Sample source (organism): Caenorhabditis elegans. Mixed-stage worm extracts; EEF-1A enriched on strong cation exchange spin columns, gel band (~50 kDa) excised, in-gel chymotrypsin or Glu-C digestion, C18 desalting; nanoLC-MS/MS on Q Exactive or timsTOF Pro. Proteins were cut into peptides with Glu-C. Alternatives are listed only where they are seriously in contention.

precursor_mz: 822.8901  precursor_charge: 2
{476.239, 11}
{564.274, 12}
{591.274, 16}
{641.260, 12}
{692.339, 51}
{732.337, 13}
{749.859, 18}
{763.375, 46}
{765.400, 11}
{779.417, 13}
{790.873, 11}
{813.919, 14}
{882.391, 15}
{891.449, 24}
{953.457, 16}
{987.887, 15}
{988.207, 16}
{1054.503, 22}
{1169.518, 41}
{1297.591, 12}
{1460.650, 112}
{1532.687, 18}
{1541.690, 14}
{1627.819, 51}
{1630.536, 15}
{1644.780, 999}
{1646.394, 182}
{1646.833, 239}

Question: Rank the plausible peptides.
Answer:
* LAYQDYQAQM[Oxidation]LRE: 99%

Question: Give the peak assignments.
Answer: 564.274 y4; 591.274 b5; 692.339 y5; 763.375 y6; 882.391 b7; 891.449 y7; 1054.503 y8; 1169.518 y9; 1297.591 y10; 1460.650 y11

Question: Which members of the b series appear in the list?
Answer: b5 and b7.